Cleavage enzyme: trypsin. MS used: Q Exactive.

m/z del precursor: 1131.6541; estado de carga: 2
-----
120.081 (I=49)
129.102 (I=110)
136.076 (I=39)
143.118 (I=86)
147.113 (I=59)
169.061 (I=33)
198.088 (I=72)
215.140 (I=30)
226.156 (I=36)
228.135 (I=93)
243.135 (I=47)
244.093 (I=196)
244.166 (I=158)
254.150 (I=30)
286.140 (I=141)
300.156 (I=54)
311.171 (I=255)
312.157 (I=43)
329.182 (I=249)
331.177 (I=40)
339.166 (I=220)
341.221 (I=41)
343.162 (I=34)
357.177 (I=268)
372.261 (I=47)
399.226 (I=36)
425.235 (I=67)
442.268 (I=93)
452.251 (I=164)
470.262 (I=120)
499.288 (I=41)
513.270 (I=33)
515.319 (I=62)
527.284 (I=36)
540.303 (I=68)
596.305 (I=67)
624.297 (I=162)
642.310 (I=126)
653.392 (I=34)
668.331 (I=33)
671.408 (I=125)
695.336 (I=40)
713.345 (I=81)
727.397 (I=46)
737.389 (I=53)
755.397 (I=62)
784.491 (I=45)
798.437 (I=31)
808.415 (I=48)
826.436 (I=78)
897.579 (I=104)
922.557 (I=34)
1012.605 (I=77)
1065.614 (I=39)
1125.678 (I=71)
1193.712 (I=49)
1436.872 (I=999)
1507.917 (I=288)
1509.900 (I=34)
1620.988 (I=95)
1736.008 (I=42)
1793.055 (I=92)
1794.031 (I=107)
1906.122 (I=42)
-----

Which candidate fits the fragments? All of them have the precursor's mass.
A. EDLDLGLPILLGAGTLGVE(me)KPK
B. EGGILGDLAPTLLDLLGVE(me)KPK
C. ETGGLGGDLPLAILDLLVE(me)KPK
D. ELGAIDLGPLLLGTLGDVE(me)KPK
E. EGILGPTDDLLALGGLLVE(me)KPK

(B)

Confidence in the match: fairly confident
Peak assignments: {"y13": 1436.872, "y14": 1507.917, "b4": 357.177, "a4": 329.182, "b4-H2O": 339.166, "b3": 244.093, "b5-H2O": 452.251, "b7-H2O": 624.297, "y2": 244.166, "internal LGD": 286.140, "b7": 642.310, "y6": 671.408, "b5": 470.262, "y1-H2O": 129.102, "y8": 897.579, "y15": 1620.988, "internal GGI": 228.135, "a5": 442.268, "y17": 1793.055, "b9": 826.436, "y9": 1012.605, "y10": 1125.678, "internal PTLLD": 540.303, "y4": 515.319, "b8": 755.397, "y1": 147.113, "internal DLA": 300.156, "b8-H2O": 737.389, "b9-H2O": 808.415, "y3": 372.261, "internal VE(me)": 243.135, "a8": 727.397, "y7": 784.491, "y18": 1906.122, "y16": 1736.008, "internal GGIL": 341.221, "a6": 499.288, "y2-H2O": 226.156, "internal ILGD": 399.226, "b6": 527.284, "y6-H2O": 653.392, "b2-H2O": 169.061, "a9": 798.437, "internal TL": 215.140}